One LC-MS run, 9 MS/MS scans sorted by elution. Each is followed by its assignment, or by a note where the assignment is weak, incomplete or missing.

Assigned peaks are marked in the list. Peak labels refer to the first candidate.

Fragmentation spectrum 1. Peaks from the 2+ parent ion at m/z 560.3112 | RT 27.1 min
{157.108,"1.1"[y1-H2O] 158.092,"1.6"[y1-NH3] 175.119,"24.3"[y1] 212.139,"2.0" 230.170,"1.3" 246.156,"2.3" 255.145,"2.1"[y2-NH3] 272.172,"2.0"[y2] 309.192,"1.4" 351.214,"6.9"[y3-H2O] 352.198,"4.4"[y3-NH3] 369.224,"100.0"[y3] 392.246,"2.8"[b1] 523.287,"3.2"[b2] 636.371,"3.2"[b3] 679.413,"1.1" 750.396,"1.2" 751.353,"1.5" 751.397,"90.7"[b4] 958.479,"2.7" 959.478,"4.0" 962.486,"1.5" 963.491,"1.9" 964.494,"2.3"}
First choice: (+304.21)-SMIDPPR
Confidence: confident, 99%
Next best: -
Matched intensity: 91%

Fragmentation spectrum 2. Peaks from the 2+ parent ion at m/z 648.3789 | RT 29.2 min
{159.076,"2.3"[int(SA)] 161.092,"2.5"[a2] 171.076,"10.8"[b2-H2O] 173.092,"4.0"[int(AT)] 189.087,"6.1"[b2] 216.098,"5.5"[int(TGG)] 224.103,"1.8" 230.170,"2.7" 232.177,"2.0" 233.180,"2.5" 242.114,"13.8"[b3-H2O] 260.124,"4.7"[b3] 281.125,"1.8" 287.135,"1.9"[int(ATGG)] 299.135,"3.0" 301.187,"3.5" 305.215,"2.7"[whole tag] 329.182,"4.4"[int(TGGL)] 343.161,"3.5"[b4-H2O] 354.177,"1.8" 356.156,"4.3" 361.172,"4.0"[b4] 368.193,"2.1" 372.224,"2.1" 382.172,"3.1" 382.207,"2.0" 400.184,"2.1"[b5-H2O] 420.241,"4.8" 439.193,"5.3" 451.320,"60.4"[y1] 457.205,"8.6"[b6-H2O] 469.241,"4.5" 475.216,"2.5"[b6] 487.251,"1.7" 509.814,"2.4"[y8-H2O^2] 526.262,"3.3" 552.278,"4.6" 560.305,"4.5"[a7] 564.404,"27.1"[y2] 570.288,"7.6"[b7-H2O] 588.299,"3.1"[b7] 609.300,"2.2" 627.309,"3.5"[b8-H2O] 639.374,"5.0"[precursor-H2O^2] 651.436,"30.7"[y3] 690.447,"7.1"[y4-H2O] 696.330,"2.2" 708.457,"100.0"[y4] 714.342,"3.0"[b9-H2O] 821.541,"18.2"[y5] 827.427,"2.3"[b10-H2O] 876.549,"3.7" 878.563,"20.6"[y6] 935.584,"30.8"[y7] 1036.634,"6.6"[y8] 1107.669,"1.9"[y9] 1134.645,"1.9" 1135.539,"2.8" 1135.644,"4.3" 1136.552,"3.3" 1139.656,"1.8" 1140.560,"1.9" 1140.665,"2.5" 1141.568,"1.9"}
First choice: TSATGGLGSIK(+304.21)
Confidence: confident, 99%
Next best: -
Matched intensity: 83%
From protein: Neurofibromin (Nf1, Q04690)

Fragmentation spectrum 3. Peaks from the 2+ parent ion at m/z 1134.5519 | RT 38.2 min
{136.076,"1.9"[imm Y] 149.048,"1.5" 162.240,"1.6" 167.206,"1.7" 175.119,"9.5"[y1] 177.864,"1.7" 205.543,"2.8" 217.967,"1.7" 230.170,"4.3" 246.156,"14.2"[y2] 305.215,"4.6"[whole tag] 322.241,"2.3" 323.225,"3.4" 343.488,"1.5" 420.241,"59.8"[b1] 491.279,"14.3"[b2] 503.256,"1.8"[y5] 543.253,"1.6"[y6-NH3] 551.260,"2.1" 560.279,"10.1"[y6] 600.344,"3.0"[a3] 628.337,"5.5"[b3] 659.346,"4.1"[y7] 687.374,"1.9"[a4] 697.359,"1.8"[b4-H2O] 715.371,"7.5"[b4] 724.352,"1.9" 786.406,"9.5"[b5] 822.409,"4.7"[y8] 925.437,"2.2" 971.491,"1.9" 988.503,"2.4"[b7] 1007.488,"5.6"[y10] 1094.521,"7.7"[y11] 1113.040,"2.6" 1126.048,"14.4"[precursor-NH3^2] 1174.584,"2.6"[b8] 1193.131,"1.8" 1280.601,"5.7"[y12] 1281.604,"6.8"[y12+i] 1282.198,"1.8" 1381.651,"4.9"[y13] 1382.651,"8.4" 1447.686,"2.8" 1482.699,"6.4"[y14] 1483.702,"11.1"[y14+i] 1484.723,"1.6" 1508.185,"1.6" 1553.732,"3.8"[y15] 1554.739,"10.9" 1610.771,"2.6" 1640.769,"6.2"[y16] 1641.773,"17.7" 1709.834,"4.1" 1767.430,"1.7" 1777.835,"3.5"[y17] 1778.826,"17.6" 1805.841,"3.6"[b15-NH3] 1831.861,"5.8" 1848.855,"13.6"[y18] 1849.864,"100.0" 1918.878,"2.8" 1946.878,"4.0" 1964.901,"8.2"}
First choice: (+304.21)-N(+0.98)AHSATTWSGQYVGGAEAR
Confidence: confident, 99%
Next best: -
Matched intensity: 53%
From protein: Streptavidin (P22629)

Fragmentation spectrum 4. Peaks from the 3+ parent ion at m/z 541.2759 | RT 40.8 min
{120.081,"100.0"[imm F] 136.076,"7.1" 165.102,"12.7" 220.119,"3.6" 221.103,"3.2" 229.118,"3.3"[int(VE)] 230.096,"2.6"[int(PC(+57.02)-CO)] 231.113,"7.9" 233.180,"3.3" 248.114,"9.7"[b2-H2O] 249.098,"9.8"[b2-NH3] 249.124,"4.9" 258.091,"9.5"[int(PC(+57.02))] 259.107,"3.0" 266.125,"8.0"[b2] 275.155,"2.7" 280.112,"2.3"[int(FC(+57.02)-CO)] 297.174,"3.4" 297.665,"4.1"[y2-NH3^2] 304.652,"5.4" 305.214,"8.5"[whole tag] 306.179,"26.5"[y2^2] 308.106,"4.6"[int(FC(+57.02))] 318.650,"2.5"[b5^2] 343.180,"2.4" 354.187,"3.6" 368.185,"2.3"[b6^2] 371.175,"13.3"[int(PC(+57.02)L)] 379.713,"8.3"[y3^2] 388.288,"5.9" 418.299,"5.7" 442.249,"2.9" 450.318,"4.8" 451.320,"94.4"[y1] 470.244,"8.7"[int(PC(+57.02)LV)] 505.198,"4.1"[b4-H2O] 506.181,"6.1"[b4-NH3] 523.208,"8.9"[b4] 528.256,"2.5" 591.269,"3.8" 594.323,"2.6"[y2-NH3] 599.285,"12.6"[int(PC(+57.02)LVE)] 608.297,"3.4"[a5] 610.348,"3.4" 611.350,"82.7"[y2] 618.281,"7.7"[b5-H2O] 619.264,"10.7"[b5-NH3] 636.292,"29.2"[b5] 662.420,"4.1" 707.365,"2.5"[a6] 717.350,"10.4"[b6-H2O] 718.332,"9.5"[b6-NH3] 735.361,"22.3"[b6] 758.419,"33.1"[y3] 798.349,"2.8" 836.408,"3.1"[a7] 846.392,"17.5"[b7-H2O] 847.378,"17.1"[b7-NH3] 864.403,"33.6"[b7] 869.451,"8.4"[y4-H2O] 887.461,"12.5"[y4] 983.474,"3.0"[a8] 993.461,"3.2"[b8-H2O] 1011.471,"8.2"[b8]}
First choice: QHPC(+57.02)LVEFC(+57.02)K(+304.21)
Confidence: confident, 99%
Next best: -
Matched intensity: 87%
From protein: Ryanodine receptor 2 (Ryr2, E9Q401)

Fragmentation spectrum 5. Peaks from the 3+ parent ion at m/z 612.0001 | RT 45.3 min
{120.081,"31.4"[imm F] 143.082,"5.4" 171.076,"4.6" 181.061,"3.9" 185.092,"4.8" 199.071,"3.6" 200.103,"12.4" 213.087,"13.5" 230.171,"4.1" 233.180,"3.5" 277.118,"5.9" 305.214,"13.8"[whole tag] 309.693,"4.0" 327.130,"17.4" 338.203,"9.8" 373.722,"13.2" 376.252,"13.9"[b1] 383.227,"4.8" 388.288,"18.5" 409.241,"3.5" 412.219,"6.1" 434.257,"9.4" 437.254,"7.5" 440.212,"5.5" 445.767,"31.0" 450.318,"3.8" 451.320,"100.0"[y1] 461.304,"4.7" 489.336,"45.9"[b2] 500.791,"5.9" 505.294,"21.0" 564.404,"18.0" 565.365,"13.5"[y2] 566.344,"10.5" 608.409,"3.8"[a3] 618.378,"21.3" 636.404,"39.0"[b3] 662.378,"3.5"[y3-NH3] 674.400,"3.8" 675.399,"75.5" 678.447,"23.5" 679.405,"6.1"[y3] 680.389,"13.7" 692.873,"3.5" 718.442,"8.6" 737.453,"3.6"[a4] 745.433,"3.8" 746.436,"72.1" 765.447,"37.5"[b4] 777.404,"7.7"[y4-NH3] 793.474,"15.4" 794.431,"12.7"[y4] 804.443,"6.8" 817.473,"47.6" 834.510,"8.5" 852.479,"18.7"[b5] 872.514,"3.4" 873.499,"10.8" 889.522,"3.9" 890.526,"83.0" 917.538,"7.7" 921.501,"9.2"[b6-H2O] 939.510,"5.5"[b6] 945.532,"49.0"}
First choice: (+304.21)-ALFESSTN(+0.98)NNK(+304.21)
Confidence: tentative, 40%
Next best: (+304.21)-ALFESSTNNN(+0.98)K(+304.21) (doubtful, 30%); (+304.21)-ALFESSTNN(+0.98)NK(+304.21) (doubtful, 25%)
Positional isomers that this scan does not fully resolve.
From protein: Unconventional myosin-VI (Myo6, Q64331)

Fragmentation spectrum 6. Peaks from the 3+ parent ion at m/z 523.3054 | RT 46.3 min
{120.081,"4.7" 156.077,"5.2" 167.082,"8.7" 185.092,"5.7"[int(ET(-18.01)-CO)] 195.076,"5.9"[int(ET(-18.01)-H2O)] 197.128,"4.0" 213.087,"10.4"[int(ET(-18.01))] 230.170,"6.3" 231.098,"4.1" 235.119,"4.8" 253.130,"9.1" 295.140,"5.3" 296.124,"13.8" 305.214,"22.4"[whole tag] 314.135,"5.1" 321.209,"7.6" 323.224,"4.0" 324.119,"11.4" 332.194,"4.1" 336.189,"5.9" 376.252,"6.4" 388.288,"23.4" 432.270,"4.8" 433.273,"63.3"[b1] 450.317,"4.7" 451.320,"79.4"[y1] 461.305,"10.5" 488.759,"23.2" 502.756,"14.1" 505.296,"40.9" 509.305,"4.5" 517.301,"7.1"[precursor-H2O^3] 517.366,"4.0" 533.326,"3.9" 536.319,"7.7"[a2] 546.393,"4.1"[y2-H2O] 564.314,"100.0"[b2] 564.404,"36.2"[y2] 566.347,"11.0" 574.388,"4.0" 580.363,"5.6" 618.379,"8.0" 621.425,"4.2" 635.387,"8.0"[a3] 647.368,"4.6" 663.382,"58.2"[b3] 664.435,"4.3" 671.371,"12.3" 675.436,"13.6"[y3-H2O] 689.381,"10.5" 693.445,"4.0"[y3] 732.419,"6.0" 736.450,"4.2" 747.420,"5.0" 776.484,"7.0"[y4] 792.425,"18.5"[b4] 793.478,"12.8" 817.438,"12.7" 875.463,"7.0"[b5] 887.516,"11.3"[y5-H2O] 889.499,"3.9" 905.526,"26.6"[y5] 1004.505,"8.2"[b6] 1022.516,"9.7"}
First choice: (+304.21)-QMVET(-18.01)ELK(+304.21)
Confidence: fairly confident, 85%
Next best: (+304.21)-QMVETE(-18.01)LK(+304.21) (doubtful, 5%)
Positional isomers that this scan does not fully resolve.
Matched intensity: 58%
From protein: 14-3-3 protein epsilon (Ywhae, P62259)

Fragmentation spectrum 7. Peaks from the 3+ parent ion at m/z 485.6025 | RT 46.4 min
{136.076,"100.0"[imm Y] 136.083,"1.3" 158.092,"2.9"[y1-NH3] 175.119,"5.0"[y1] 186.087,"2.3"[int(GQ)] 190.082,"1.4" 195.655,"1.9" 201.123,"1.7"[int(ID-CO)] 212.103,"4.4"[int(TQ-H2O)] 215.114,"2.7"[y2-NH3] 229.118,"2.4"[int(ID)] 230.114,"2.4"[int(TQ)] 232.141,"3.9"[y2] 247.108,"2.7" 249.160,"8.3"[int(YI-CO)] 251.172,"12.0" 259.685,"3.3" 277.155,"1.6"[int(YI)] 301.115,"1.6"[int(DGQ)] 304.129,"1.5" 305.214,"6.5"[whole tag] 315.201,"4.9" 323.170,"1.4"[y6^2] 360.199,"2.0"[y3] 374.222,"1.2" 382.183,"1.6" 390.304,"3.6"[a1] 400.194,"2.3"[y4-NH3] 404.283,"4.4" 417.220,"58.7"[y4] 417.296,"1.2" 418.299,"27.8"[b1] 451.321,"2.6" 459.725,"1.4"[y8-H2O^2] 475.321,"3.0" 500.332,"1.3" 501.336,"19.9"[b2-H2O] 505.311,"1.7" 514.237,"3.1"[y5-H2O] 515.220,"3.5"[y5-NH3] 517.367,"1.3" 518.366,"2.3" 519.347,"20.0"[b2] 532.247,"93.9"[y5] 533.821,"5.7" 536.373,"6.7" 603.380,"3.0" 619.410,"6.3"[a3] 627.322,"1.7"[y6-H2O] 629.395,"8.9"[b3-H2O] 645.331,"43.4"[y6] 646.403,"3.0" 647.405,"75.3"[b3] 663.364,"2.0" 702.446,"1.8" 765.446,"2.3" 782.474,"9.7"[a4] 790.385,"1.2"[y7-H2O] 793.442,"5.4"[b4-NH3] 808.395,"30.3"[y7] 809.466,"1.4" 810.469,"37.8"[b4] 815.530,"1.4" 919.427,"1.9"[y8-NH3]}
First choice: (+304.21)-LTQYIDGQGR
Confidence: confident, 99%
Next best: -
Matched intensity: 89%

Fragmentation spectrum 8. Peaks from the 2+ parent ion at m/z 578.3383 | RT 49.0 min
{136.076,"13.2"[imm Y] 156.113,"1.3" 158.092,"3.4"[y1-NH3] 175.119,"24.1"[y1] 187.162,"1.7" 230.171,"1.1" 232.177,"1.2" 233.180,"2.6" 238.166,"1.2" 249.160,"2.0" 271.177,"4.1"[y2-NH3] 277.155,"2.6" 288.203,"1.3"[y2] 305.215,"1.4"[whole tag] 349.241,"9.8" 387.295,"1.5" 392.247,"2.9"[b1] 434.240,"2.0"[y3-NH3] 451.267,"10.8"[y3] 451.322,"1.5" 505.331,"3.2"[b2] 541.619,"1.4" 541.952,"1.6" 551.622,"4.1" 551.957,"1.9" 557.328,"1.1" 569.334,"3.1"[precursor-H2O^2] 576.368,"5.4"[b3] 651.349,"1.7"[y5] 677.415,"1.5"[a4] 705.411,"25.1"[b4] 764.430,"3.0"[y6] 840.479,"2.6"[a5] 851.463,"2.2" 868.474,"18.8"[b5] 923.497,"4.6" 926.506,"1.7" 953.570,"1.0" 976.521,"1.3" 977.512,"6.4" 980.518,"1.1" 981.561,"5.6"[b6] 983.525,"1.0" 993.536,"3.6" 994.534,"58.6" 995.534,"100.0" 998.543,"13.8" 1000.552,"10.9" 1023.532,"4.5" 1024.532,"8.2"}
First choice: (+304.21)-SLAEYIR
Confidence: confident, 99%
Next best: -
Matched intensity: 34%
From protein: E3 ubiquitin-protein ligase UBR4 (Ubr4, A2AN08)

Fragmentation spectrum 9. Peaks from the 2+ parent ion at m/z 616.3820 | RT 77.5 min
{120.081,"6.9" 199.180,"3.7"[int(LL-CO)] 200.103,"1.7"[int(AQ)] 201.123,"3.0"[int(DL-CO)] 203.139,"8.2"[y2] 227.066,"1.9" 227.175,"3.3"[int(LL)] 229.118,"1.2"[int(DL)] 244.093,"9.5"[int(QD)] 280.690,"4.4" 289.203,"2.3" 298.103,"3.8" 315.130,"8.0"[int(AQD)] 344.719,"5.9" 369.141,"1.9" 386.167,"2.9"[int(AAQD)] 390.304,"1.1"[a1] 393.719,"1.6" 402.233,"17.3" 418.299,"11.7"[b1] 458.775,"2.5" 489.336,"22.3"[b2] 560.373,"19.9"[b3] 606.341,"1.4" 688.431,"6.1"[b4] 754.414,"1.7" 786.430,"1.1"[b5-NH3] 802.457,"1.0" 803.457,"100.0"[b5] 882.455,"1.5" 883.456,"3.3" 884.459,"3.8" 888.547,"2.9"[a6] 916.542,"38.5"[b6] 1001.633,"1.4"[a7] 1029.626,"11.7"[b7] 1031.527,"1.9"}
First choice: (+304.21)-IAAQDLLLA
Confidence: confident, 99%
Next best: -
Matched intensity: 80%
From protein: Importin-9 (Ipo9, Q91YE6)

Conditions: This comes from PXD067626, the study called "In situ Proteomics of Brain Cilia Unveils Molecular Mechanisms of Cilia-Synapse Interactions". Taxonomy: Mus musculus. Recorded for this sample: extract: streptavidin-enriched biotinylated proteins; fraction: fraction 5. Digestion of the proteins employed trypsin. Fragmentation type: HCD.